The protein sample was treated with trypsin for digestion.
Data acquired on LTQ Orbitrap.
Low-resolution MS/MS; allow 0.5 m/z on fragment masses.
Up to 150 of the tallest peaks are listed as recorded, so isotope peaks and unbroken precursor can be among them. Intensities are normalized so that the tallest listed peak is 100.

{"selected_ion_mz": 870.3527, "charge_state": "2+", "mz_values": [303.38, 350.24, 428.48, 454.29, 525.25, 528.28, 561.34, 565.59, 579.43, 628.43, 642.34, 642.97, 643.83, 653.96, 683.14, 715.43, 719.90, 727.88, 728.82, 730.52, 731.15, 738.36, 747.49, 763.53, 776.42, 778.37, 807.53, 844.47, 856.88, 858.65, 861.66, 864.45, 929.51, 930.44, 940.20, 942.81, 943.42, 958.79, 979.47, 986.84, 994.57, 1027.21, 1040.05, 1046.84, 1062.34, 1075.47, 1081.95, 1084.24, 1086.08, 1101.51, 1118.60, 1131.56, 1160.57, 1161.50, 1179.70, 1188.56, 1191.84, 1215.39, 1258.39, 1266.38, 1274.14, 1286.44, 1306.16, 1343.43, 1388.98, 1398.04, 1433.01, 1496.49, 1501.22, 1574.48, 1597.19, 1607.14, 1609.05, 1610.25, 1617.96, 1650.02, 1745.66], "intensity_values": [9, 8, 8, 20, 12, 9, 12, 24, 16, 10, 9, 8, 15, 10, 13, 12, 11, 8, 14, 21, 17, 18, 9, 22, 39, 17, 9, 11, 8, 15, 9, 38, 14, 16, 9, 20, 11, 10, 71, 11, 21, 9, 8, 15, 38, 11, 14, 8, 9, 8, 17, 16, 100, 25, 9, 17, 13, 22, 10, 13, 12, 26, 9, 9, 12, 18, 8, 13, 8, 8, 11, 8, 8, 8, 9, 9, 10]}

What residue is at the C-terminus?
It is lysine (K).

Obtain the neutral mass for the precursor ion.
Computed: 1738.691 Da. Method: (m/z − 1.00728) × 2.

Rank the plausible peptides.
{"ADVT(ph)LT(ph)DPLEAFC(cam)K": 0.99}

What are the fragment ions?
1160.57 -> y9 | 979.47 -> y8 | 1062.34 -> y9-H3PO4 | 864.45 -> y7 | 1286.44 -> b11 | 1161.50 -> y9 13C | 1215.39 -> b10 | 454.29 -> y3 | 1188.56 -> b11-H3PO4 | 778.37 -> b7-H3PO4 | 525.25 -> y4 | 861.66 -> prec-H2O++ | 727.88 -> y11++

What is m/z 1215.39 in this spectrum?
The identity of the m/z 1215.39 peak is b10: the first 10 residues (ADVTLTDPLE), charge 1+.

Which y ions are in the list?
y3, y4, y7, y8, y9 and y11.

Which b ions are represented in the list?
b10 and b11.

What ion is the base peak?
The ion y9 accounts for m/z 1160.57: the last 9 residues (TDPLEAFCK), charge 1+.